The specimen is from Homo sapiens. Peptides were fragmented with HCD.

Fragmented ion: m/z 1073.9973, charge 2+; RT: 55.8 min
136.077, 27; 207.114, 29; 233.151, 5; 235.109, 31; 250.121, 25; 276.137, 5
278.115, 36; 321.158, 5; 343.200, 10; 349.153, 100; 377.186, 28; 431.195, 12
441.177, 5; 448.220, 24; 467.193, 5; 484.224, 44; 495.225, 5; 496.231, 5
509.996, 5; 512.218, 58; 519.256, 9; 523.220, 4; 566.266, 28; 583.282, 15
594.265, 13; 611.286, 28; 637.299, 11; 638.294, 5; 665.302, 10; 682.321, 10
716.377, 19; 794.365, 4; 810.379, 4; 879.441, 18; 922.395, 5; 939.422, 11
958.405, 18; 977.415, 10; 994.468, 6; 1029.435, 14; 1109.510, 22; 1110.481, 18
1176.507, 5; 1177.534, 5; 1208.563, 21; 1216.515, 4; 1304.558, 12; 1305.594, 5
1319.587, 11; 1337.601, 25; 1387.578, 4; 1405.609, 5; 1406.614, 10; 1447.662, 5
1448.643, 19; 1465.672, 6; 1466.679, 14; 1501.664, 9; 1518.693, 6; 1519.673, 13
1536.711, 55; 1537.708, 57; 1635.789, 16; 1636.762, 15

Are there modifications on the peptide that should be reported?
No.

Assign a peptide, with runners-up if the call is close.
{"AYNYVAQEVDDYHAFQTL": "99%"}

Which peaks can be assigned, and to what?
136.077: imm. Y, 207.114: a2, 233.151: y2, 235.109: b2, 250.121: internal YN-CO, 276.137: internal FQ, 278.115: internal YN, 321.158: a3, 343.200: y3-H2O, 349.153: b3, 377.186: internal NYV, 441.177: internal YNY, 448.220: internal NYVA, 484.224: a4, 512.218: b4, 594.265: b5-NH3, 611.286: b5, 665.302: b6-NH3, 682.321: b6, 716.377: y6, 810.379: b7, 879.441: y7, 922.395: b8-NH3, 939.422: b8, 994.468: y8, 1109.510: y9, 1208.563: y10, 1319.587: y11-H2O, 1337.601: y11, 1447.662: y12-H2O, 1448.643: y12-NH3, 1465.672: y12, 1518.693: y13-H2O, 1519.673: y13-NH3, 1536.711: y13, 1537.708: y13+i, 1635.789: y14

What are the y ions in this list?
y2, y6, y7, y8, y9, y10, y11, y12, y13 and y14.

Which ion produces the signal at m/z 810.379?
Ion b7 is the peak at m/z 810.379: the first 7 residues (AYNYVAQ), charge 1+.